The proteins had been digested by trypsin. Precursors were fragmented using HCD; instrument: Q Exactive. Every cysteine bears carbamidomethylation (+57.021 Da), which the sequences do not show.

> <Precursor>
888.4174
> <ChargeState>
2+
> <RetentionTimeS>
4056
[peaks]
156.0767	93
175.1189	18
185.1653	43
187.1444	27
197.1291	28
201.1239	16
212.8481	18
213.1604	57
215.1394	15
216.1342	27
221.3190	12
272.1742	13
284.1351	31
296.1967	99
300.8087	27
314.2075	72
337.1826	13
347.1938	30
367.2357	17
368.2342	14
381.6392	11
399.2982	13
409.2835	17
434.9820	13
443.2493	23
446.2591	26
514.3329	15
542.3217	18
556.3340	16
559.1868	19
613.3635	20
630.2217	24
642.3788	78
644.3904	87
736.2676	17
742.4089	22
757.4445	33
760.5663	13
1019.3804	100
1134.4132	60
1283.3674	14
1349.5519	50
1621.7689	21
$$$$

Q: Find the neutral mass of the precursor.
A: 1774.820 Da, the result of (m/z minus 1.00728) times 2.

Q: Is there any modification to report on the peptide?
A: No modification to report.

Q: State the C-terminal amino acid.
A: Histidine (H).

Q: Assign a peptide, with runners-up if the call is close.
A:
#1 LVTISKDPYEACDGAH (99%)

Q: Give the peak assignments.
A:
y9 1019.3804
b3-H2O 296.1967
y1 156.0767
b3 314.2075
y10 1134.4132
b2 213.1604
y12 1349.5519
a2 185.1653
b7 757.4445
y3 284.1351
internal TI-H2O 197.1291
internal SK 216.1342
internal TI-CO 187.1444
y6 630.2217
y5 559.1868
b4-H2O 409.2835
internal VT 201.1239
internal TI 215.1394
b5 514.3329

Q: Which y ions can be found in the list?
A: y1, y3, y5, y6, y9, y10 and y12.

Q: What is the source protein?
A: UDP-glucose 6-dehydrogenase (Ugdh, O70199), residues 394 to 409.

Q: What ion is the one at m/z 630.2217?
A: The peak at m/z 630.2217 is y6: the last 6 residues (ACDGAH), charge 1+.

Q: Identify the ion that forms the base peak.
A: mz=1019.3804; ion=y9; description=the last 9 residues (PYEACDGAH), charge 1+